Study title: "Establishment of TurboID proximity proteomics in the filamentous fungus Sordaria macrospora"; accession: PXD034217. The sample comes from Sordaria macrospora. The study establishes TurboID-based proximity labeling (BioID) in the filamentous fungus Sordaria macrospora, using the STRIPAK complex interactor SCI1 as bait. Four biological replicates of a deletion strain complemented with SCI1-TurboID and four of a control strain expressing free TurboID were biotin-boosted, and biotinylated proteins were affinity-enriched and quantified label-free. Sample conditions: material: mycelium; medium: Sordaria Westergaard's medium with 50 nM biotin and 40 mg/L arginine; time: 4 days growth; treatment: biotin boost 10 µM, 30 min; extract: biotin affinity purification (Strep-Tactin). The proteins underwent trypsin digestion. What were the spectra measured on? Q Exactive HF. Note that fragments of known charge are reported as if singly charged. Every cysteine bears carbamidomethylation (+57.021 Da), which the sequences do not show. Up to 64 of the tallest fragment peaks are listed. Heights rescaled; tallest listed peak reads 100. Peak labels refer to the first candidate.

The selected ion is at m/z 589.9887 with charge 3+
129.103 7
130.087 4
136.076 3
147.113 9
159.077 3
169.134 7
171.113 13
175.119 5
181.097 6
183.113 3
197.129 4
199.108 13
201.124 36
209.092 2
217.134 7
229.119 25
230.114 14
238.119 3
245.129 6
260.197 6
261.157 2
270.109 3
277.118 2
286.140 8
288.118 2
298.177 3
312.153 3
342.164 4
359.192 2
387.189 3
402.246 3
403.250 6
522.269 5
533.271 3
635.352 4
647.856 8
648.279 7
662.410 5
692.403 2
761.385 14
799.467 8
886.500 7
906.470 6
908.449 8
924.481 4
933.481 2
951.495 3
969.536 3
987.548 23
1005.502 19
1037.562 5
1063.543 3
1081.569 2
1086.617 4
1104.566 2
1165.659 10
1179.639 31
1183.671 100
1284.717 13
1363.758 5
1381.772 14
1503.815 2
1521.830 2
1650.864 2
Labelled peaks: 129.103 = y1-H2O+; 130.087 = y1-NH3+; 147.113 = y1+; 159.077 = internal GT; 169.134 = internal PV-CO; 171.113 = internal TP-CO; 181.097 = internal TP-H2O; 197.129 = internal PV; 199.108 = internal TP; 201.124 = a2+; 229.119 = b2+; 260.197 = y2+; 270.109 = internal EGT-H2O; 286.140 = b3+; 288.118 = internal EGT; 298.177 = internal TPV; 359.192 = a4+; 387.189 = b4+; 522.269 = internal PVTSH; 662.410 = y6+; 799.467 = y7+; 886.500 = y8+; 969.536 = y9-H2O+; 987.548 = y9+; 1086.617 = y10+; 1165.659 = y11-H2O+; 1183.671 = y11+; 1284.717 = y12+; 1363.758 = y13-H2O+; 1381.772 = y13+; 1521.830 = y15-H2O+; 1650.864 = y16-H2O+
Ranked matches:
* VEGTPTPVTSHTTSIIK, secure, 99%
Mods: none
Molecular formula: C77H130N20O27
Protein: Mannose-1-phosphate guanyltransferase (SMACR_06963, A0A8S8ZJ48)
Residues: 390-406
Protein's organism: Sordaria macrospora
Measured neutral mass: 1766.944 Da
Residues whose order the peaks leave open: V1-E2, T12-I15